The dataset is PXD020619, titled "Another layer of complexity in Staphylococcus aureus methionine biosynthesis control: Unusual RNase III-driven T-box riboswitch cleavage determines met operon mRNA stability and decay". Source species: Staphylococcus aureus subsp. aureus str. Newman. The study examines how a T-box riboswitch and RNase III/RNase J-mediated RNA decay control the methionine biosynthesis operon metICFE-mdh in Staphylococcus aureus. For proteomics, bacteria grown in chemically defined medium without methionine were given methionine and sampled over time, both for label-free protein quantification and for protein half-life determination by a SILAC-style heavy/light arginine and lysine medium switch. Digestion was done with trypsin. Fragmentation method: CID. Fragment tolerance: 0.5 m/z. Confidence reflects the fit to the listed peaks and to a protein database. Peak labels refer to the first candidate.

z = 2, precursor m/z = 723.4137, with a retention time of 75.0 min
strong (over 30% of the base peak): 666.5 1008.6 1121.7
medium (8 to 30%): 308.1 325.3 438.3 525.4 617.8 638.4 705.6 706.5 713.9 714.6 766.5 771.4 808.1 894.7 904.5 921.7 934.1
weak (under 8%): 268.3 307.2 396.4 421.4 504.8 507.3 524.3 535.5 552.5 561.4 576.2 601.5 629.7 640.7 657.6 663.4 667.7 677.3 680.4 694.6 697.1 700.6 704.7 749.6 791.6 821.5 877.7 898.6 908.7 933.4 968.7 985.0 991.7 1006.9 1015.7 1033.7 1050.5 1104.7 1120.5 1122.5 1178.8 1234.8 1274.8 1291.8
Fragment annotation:
y2	268.3
b3-H2O	307.2
b3-NH3	308.1
b3	325.3
y3	396.4
b4-NH3	421.4
b4	438.3
y8^2	504.8
y4-H2O	507.3
a5	524.3
y4	525.4
b5-NH3	535.5
y9^2	561.4
y10^2	617.8
y5	638.4
b6-NH3	663.4
y11^2	666.5
b6	680.4
precursor-H2O^2	714.6
y6-NH3	749.6
y6	766.5
b7-NH3	791.6
y7	894.7
b8-NH3	904.5
b8	921.7
y8-NH3	991.7
y8	1008.6
b9-NH3	1033.7
b9	1050.5
y9-NH3	1104.7
y9	1121.7
y9 isotope	1122.5
b10	1178.8
y10	1234.8
b11-NH3	1274.8
b11	1291.8
Best match: NPIINQQIEQLK[+8.0142]
Certainty: very strong, 99%
Close rivals: none close
PTMs: a heavy SILAC label on K12
Formula: C57[13C]6H108N16[15N]2O20
Theoretical neutral mass: 1444.8129 Da
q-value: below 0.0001
Taxon: Staphylococcus aureus
Neutral mass: 1444.813 Da
Order taken from the database: none